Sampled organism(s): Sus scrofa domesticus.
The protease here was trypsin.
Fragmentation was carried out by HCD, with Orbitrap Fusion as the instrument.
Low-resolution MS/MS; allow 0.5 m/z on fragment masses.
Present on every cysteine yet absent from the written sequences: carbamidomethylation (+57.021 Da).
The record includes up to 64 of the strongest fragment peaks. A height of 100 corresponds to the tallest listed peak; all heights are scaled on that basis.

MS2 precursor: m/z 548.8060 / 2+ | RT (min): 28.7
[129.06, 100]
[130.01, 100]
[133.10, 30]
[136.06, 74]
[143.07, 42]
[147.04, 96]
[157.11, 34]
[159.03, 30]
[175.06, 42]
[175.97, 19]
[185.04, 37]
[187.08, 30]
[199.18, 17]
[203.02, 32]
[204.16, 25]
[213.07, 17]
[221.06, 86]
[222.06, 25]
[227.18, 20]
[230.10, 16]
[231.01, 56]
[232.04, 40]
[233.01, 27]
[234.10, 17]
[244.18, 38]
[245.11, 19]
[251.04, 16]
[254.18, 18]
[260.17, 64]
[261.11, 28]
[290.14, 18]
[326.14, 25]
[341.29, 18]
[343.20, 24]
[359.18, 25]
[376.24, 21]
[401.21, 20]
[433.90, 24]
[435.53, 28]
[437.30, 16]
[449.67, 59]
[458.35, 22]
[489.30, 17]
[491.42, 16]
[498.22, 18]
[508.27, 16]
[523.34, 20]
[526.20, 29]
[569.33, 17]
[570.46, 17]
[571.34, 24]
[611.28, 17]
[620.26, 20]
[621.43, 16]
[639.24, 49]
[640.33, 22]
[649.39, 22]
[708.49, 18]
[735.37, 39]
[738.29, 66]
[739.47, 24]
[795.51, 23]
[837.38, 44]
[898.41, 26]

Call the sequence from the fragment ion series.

Precursor neutral mass is 1095.597 Da (m/z 548.8060, charge state 2+).

y ladder (C-terminus first), start = water + proton (19.018):
y1 147.04: +128.02 = K/Q
y2 260.17: +113.13 = L/I
y3 359.18: +99.01 = V
y4 458.35: +99.17 = V
y5 571.34: +112.99 = L/I
y6 708.49: +137.15 = H
y7 795.51: +87.02 = S
Subtracting the last y ion from MH+: 301.09 = possibly D + W (order not shown)

b series | from N-terminus | start H+ (1.007):
b2 231.01: +230.00 = possibly D + D, or E + T, or M + V (order not shown)
b? 526.20: +295.19 = an open gap
b? 639.24: +113.04 = L/I
b? 738.29: +99.05 = V
b? 837.38: +99.09 = V
Subtracting water and the last b ion from MH+: 241.21 = possibly K/Q + L/I (order not shown)

Given the precursor mass, the b ion at 231.01 and the y ion at 795.51 break bonds that are 71.09 apart: A

Reading, N- to C-terminus: (230.00 Da)ASHLVVL(K/Q) (unresolved stretches are given as masses). L stands for leucine or isoleucine, which have the same mass.

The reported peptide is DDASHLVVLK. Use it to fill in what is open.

DD accounts for the 230.00 gap (calc. 230.054).
Peptide mass: 1095.592 Da (calculated).

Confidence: 99%
Interpreted peaks: 147.04 (y1 +K); 260.17 (y2 +L); 359.18 (y3 +V); 458.35 (y4 +V); 571.34 (y5 +L); 708.49 (y6 +H); 795.51 (y7 +S); 433.90 (y8^2+ +A); 491.42 (y9^2+ +D); 231.01 (b2 +DD); 526.20 (b5 +ASH); 639.24 (b6 +L); 738.29 (b7 +V); 837.38 (b8 +V); 129.06 (y1-H2O); 341.29 (y3-H2O); 213.07 (b2-H2O); 203.02 (a2); 611.28 (a6); 640.33 (b6 isotope); 739.47 (b7 isotope)